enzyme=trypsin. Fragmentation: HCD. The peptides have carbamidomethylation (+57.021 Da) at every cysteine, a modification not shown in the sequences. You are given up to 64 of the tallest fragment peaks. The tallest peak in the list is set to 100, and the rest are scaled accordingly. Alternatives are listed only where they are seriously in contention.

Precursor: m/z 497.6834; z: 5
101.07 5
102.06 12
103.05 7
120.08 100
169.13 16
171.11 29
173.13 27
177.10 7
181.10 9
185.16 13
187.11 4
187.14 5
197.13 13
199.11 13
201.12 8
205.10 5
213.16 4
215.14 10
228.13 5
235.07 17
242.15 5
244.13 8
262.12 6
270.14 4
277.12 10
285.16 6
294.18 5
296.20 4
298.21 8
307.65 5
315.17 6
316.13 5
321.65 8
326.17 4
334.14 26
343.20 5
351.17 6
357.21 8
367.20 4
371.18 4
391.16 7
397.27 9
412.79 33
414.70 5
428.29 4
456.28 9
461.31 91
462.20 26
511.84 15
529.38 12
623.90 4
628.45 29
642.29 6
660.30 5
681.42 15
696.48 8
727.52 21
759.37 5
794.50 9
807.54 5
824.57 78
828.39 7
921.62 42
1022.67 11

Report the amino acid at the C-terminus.
K, that is, lysine.

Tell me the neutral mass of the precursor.
2483.381 Da, where the mass equals 5 times (m/z − 1.00728).

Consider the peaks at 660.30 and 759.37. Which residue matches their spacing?
The peaks are 99.07 apart, matching valine (V) with residue mass 99.07.

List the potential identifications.
M(ox)SVQPTVSLGGFEITPPVVLRLK [confident]

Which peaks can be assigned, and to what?
y4 529.38, y5 628.45, y6 727.52, y7 824.57, y7^2+ 412.79, y8 921.62, y8^2+ 461.31, y9 1022.67, y9^2+ 511.84, b2 235.07, b3 334.14, b4 462.20, b6 660.30, b7 759.37, y7-NH3 807.54, y11-H2O^2+ 623.90, b3-CH4SO 270.14, b3-H2O 316.13, b6-H2O 642.29, b8-H2O 828.39, PV-CO internal 169.13, LG internal 171.11, TV-CO internal 173.13, GF-CO internal 177.10, PT-H2O internal 181.10, VL-CO internal 185.16, SV internal 187.11, IT-CO internal 187.14, PV internal 197.13, PT internal 199.11, TV internal 201.12, GF internal 205.10, VL internal 213.16, IT internal 215.14, VQ internal 228.13, GGF internal 262.12, FE internal 277.12, PPV internal 294.18, PVV internal 296.20, SVQ internal 315.17, VSLG internal 357.21, GGFE internal 391.16, immonium Q 101.07, immonium E 102.06, immonium F 120.08